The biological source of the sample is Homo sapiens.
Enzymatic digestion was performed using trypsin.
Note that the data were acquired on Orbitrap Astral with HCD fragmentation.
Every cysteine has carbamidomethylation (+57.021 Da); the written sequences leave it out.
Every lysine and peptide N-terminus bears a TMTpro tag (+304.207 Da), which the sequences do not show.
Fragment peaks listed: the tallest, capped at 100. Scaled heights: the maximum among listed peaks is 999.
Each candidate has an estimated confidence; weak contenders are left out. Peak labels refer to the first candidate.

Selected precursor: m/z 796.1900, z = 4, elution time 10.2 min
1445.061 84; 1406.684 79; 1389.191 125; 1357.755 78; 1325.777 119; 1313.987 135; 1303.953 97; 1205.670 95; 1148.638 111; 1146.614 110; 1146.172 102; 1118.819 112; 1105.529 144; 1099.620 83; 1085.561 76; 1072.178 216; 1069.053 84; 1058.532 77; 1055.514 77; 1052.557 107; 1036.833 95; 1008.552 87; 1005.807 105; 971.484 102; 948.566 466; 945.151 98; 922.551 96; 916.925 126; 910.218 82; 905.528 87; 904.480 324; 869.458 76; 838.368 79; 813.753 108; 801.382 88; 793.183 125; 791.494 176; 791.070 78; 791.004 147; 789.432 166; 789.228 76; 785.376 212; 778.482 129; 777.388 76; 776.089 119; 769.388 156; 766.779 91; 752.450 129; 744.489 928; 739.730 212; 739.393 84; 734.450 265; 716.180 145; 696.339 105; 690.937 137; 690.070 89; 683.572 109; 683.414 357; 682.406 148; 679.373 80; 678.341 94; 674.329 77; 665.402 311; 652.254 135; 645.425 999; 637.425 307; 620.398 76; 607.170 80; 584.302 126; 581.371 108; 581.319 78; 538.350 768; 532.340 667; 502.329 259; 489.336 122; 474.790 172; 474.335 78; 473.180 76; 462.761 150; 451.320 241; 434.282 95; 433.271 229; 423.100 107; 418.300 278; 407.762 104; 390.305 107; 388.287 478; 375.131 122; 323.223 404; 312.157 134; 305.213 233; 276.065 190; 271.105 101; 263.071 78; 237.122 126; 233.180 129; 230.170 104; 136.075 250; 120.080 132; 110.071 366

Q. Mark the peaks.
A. 451.320 = y1, 538.350 = y2, 637.425 = y3, 752.450 = y4, 948.566 = y6, 474.790 = y6++, 690.937 = y7++, 734.450 = y8++, 791.004 = y9++, 433.271 = b2, 532.340 = b3, 645.425 = b4, 744.489 = b5, 620.398 = y3-NH3, 312.157 = int. PVD, 375.131 = int. VCD, 423.100 = int. CDM(ox), 120.080 = imm(F), 305.213 = tag ion

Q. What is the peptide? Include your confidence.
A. GAVLVCDM(ox)SSNFLSKPVDVSK - 99%

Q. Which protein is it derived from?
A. Phosphoserine aminotransferase (PSAT1, Q9Y617), residues 170 to 190.

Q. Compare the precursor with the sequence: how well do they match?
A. Error -1.1 ppm vs. calculated m/z 796.1909.